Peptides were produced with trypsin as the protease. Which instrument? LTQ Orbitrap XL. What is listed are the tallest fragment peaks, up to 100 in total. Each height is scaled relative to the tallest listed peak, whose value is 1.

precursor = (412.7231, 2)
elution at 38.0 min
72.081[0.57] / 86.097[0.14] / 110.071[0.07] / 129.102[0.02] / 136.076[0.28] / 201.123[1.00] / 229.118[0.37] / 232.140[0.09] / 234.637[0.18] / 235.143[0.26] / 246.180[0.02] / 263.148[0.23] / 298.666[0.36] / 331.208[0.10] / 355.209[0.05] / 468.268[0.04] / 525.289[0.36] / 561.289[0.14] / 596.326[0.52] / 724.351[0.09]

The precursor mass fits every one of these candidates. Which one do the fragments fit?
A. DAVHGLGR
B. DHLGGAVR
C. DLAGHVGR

DLAGHVGR, listed as C. b and y ions matched in the spectrum: 2 for A, 1 for B and 10 for C.

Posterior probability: 99%
Interpreted peaks: imm. V = 72.081, imm. L/I = 86.097, imm. H = 110.071, a2 = 201.123, b2 = 229.118, y2 = 232.140, y4++ = 234.637, y5++ = 263.148, y6++ = 298.666, y3 = 331.208, y7++ = 355.209, y4 = 468.268, y5 = 525.289, y6 = 596.326